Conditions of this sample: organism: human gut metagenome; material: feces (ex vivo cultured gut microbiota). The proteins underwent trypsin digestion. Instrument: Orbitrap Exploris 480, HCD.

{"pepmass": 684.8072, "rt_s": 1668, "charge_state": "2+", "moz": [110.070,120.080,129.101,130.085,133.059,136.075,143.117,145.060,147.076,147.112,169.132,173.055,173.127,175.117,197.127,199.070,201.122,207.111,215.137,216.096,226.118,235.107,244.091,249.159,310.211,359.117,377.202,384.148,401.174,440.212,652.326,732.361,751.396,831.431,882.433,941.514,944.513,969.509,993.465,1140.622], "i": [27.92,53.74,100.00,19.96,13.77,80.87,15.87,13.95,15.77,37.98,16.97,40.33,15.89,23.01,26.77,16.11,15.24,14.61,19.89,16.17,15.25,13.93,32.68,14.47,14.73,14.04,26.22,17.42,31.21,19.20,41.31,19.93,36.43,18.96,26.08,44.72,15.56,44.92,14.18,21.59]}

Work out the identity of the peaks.
m/z 120.080: imm(F)
m/z 129.101: y1-H2O+
m/z 130.085: y1-NH3+
m/z 145.060: a2+
m/z 147.112: y1+
m/z 173.055: b2+
m/z 216.096: a3+
m/z 244.091: b3+
m/z 359.117: b4+
m/z 377.202: y3+
m/z 652.326: y5+
m/z 751.396: y6+
m/z 882.433: y7+
m/z 993.465: y8-NH3+

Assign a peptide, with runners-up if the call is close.
N[Deamidated]GADQMVFQTEK
Confidence in the match: 98%

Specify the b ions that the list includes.
b2, b3 and b4.

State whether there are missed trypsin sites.
No missed cleavages.

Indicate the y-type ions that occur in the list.
y1, y3, y5, y6 and y7.